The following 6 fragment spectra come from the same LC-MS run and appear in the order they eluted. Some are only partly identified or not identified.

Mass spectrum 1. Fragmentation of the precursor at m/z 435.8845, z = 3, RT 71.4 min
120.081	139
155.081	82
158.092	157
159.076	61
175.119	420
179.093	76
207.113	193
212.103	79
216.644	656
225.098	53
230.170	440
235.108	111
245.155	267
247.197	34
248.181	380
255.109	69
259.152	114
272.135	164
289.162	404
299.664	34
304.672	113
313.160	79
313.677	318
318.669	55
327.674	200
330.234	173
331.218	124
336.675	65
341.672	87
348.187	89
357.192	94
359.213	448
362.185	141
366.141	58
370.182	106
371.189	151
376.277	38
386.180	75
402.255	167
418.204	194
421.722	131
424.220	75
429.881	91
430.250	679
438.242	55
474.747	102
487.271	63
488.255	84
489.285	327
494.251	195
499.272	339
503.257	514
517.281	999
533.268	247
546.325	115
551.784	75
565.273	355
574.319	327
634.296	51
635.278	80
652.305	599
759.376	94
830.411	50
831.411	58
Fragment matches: 120.08 -> imm. F | 158.09 -> y1-NH3 | 159.08 -> int AS | 175.12 -> y1 | 207.11 -> int SF-CO | 225.10 -> int SH | 230.17 -> whole tag | 235.11 -> int SF | 272.14 -> y2-NH3 | 289.16 -> y2 | 318.67 -> b4-H2O 2+ | 327.67 -> b4 2+ | 331.22 -> a1 | 359.21 -> b1 | 362.19 -> b5-H2O 2+ | 371.19 -> b5 2+ | 386.18 -> y6-H2O 2+ | 402.26 -> a2 | 418.20 -> y3 | 429.88 -> precursor-H2O 3+ | 430.25 -> b2 | 489.29 -> a3 | 499.27 -> b3-H2O | 517.28 -> b3 | 565.27 -> y4 | 634.30 -> y5-H2O | 635.28 -> y5-NH3 | 652.31 -> y5
Best hit: (tmt)-EASHSFENR
ID confidence: near certain
Next best: none close
Modified residues: a TMT 6/10/11-plex tag on the N-terminus; Share of listed intensity explained: 58%; Backbone bonds with an ion: 8 of 8; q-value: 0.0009

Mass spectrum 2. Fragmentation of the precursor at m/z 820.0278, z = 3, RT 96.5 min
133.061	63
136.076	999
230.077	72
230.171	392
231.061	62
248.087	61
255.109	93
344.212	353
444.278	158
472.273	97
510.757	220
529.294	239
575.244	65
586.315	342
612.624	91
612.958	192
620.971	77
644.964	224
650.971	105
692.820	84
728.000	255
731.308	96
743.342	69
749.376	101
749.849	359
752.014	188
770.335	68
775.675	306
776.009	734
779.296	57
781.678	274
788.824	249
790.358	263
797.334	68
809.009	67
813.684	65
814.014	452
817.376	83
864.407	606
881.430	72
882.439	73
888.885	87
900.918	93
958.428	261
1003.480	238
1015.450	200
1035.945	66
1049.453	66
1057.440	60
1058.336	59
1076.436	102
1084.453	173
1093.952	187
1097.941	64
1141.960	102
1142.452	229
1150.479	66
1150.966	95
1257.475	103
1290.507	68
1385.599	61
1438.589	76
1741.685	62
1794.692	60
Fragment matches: 133.06 -> y1 | 136.08 -> imm. Y | 230.08 -> y2-H2O | 230.17 -> whole tag | 231.06 -> y2-NH3 | 248.09 -> y2 | 344.21 -> b1 | 444.28 -> a2 | 472.27 -> b2 | 510.76 -> b7 2+ | 529.29 -> b3 | 586.32 -> b4 | 692.82 -> b11 2+ | 749.38 -> b5 | 749.85 -> b12 2+ | 779.30 -> y6-NH3 | 788.82 -> y13-NH3 2+ | 797.33 -> y13 2+ | 813.68 -> precursor-H2O 3+ | 814.01 -> precursor-NH3 3+ | 864.41 -> b6 | 900.92 -> b14-NH3 2+ | 958.43 -> b15-NH3 2+ | 1003.48 -> b7-NH3 | 1015.45 -> b16-NH3 2+ | 1057.44 -> y18 2+ | 1257.48 -> y11-NH3
Best hit: (tmt)-NQGGYDRYSGGNYRDNYDN with an M+1 precursor
ID confidence: near certain
Next best: none close
Modified residues: a TMT 6/10/11-plex tag on the N-terminus; Share of listed intensity explained: 55%; Backbone bonds with an ion: 11 of 18; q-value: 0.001

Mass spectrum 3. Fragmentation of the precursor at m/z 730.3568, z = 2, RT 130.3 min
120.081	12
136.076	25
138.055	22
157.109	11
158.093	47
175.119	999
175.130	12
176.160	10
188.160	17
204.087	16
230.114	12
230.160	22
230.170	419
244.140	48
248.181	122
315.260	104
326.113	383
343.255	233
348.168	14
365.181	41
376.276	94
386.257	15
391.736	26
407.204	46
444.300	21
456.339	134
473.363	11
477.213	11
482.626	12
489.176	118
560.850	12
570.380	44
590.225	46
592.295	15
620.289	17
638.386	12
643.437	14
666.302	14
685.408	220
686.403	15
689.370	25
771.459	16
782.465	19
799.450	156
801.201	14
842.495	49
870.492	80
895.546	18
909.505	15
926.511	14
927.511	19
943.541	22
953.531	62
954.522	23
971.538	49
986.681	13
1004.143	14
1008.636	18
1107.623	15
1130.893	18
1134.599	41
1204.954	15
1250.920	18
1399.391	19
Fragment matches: 136.08 -> imm. Y | 157.11 -> y1-H2O | 158.09 -> y1-NH3 | 175.12 -> y1 | 230.17 -> whole tag | 315.26 -> a1 | 326.11 -> y2 | 343.26 -> b1 | 456.34 -> b2 | 489.18 -> y3 | 570.38 -> b3 | 590.23 -> y4 | 685.41 -> b4 | 771.46 -> a5 | 799.45 -> b5 | 842.50 -> a6 | 870.49 -> b6 | 943.54 -> a7 | 953.53 -> b7-H2O | 971.54 -> b7 | 1134.60 -> b8
Best hit: (tmt)-IINDNATYC(triox)R
ID confidence: very likely
Next best: none close
Modified residues: a TMT 6/10/11-plex tag on the N-terminus and trioxidation on C9; Share of listed intensity explained: 77%; Backbone bonds with an ion: 9 of 9; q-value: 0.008

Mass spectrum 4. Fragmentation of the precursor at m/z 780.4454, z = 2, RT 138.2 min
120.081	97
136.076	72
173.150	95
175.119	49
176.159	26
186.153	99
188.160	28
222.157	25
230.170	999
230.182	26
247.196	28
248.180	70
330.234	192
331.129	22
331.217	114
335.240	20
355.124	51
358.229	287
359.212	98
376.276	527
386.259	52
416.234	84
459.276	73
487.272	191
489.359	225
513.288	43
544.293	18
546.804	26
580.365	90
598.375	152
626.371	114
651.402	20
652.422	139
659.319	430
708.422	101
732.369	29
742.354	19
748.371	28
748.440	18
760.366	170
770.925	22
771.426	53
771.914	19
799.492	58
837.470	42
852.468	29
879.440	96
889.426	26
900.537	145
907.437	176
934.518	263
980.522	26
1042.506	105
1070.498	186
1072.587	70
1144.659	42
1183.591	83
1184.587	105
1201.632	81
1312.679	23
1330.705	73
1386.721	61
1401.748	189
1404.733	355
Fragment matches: 120.08 -> imm. F | 230.17 -> whole tag | 331.22 -> a1 | 359.21 -> b1 | 376.28 -> y1 | 416.23 -> b2 | 513.29 -> b3 | 580.37 -> y3 | 598.38 -> a4 | 626.37 -> b4 | 651.40 -> y4 | 708.42 -> y5 | 837.47 -> y6 | 852.47 -> b6 | 934.52 -> y7 | 980.52 -> b8 | 1144.66 -> y9
Best hit: (tmt)-EGPLPEGAGFK(tmt)
ID confidence: near certain
Next best: none close
Modified residues: a TMT 6/10/11-plex tag on the N-terminus and a TMT 6/10/11-plex tag on K11; Share of listed intensity explained: 39%; Backbone bonds with an ion: 9 of 10; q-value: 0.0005

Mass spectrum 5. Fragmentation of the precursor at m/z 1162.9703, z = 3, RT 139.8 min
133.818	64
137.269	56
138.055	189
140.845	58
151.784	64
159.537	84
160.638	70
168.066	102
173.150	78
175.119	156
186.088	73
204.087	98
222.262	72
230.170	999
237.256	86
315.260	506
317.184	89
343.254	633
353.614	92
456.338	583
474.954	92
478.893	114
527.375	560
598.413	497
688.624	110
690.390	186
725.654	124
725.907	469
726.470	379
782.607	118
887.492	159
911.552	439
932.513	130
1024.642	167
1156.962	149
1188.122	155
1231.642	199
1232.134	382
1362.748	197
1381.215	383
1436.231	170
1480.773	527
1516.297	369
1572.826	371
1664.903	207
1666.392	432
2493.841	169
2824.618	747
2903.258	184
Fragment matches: 175.12 -> y1 | 186.09 -> int QG | 230.17 -> whole tag | 315.26 -> a1 | 343.25 -> b1 | 456.34 -> b2 | 527.38 -> b3 | 598.41 -> b4 | 690.39 -> y13 2+ | 725.91 -> y14 2+ | 726.47 -> b5 | 887.49 -> y8 | 911.55 -> b7 | 1024.64 -> b8 | 1156.96 -> precursor-NH3 3+ | 1188.12 -> y24 2+ | 1231.64 -> y25 2+ | 1232.13 -> y25 2+ iso1 | 1362.75 -> y13-NH3 | 1436.23 -> y29-NH3 2+
Best hit: (tmt)-ILAAQGQLSAQGGAQPSVEAPAAPRPTATQLTR with an M+1 precursor
ID confidence: likely
Next best: (tmt)-ILAAQGQLSAQ(deam)GGAQPSVEAPAAPRPTATQLTR (long shot); (tmt)-ILAAQGQLSAQGGAQ(deam)PSVEAPAAPRPTATQLTR (long shot)

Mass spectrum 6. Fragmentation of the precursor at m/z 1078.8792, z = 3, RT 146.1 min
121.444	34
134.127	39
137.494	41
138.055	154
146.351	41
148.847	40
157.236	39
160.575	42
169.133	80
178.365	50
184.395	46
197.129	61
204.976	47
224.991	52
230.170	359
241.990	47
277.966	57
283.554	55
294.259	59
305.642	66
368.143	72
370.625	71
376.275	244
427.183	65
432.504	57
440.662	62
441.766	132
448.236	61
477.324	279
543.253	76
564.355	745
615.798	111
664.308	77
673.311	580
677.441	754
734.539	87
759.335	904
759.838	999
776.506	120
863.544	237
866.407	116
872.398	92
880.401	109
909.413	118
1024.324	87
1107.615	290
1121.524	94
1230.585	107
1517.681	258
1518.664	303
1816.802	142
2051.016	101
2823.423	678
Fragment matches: 169.13 -> int PV-CO | 197.13 -> int PV | 230.17 -> whole tag | 376.28 -> y1 | 477.32 -> y2 | 543.25 -> b7-NH3 2+ | 564.36 -> y3 | 615.80 -> b8 2+ | 664.31 -> b9-H2O 2+ | 673.31 -> b9 2+ | 677.44 -> y4 | 759.34 -> b11 2+ | 759.84 -> b11 2+ iso1 | 776.51 -> y5 | 863.54 -> y6 | 880.40 -> b13 2+ | 1107.62 -> y8 | 1230.59 -> b8 | 1517.68 -> b11 | 1816.80 -> b14
Best hit: (tmt)-TRNEENEQDGDLEGPVIDESVLSTK(tmt) with an M+2 precursor
ID confidence: near certain
Next best: none close
Modified residues: a TMT 6/10/11-plex tag on the N-terminus and a TMT 6/10/11-plex tag on K25; Share of listed intensity explained: 68%; Backbone bonds with an ion: 12 of 24; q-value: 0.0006

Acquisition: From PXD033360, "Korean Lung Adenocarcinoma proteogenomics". The sample was obtained from Homo sapiens. Sample conditions: material: lung tissue; clinical group: never-smoker lung adenocarcinoma without EGFR or ALK alteration; extract: tryptic peptides, high-pH reversed-phase fraction, global proteome; fraction: 10. Proteins were cut into peptides with trypsin. The measurements used Q Exactive as the mass spectrometer and HCD for fragmentation.